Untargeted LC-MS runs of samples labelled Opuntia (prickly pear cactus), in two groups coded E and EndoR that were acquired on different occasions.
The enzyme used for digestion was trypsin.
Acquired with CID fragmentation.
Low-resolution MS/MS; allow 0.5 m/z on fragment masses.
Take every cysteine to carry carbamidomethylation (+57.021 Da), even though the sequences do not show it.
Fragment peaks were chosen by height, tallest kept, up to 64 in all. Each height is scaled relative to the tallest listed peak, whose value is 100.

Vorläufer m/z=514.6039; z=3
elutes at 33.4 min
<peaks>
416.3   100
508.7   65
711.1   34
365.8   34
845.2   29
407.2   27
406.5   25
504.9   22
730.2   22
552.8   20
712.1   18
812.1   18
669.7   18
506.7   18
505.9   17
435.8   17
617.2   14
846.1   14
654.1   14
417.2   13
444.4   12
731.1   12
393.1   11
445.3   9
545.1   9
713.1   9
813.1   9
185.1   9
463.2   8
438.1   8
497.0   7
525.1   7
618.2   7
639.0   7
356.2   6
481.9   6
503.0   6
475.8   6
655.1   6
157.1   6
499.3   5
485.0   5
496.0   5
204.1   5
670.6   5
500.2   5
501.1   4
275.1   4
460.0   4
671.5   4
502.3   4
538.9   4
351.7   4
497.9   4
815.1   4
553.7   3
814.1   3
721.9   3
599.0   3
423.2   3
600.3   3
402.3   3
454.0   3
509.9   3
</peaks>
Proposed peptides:
1. SRPIYITGESYAGK (very high, 99%)
Monoisotopic mass: 1540.7886 Da
Mass error: +0.9 ppm
Share of listed intensity explained: 61%
Backbone bonds with an ion: 9 of 13
Annotated peaks:
* 204.1 = y2
* 275.1 = y3
* 356.2 = y7(2+)
* 365.8 = b6(2+)
* 406.5 = y8(2+)
* 416.3 = b7(2+)
* 435.8 = b8-H2O(2+)
* 438.1 = y4
* 454.0 = b4
* 463.2 = y9(2+)
* 508.7 = precursor-H2O(3+)
* 525.1 = y5
* 545.1 = y10(2+)
* 552.8 = b10(2+)
* 617.2 = b5
* 618.2 = b5+i
* 654.1 = y6
* 655.1 = y6+i
* 669.7 = b12(2+)
* 711.1 = y7
* 712.1 = y7+i
* 730.2 = b6
* 731.1 = b6+i
* 812.1 = y8
* 813.1 = y8+i